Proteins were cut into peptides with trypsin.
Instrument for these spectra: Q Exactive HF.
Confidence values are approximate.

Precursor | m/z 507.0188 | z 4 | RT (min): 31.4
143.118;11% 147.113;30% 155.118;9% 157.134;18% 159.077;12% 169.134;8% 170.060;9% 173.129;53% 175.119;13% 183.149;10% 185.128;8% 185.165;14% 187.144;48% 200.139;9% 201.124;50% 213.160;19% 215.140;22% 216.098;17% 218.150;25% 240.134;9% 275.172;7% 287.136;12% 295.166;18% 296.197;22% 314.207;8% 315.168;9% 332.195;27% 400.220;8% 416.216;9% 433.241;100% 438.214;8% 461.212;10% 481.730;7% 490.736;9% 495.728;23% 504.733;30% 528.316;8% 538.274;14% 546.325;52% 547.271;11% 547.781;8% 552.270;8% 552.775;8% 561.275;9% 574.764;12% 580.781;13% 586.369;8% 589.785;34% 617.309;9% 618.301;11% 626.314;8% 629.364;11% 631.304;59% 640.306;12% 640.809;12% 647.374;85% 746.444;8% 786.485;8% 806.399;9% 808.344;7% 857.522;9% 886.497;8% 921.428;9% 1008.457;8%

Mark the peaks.
y1 (147.113) | y2 (218.150) | y3 (332.195) | y4 (433.241) | y5 (546.325) | y6 (647.374) | y7 (746.444) | b2 (201.124) | b3 (314.207) | b7 (806.399) | b8 (921.428) | b8 2+ (461.212) | b9 (1008.457) | b9 2+ (504.733) | b10 2+ (561.275) | b11 2+ (589.785) | b12 2+ (640.306) | y2-H2O (200.139) | y3-NH3 (315.168) | y4-NH3 (416.216) | y5-H2O (528.316) | y6-H2O (629.364) | y9-H2O (886.497) | b3-H2O (296.197) | b9-H2O 2+ (495.728) | b10-H2O 2+ (552.270) | b11-H2O 2+ (580.781) | b12-H2O 2+ (631.304) | a2 (173.129) | int GT (159.077) | int TL-CO (187.144) | int TL (215.140) | int TN (216.098) | int TNA (287.136) | int LTNA (400.220) | b10-H2O 2+ isotope (552.775) | b12 2+ isotope (640.809)

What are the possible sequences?
LSLMHSHN[Deamidated]SIGTVTLTNAK
Assignment confidence: 98%

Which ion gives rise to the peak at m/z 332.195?
Ion: y3. m/z: 332.195. Corresponds to the last 3 residues (NAK), charge 1+.

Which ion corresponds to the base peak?
Ion: y4. m/z: 433.241. Corresponds to the last 4 residues (TNAK), charge 1+.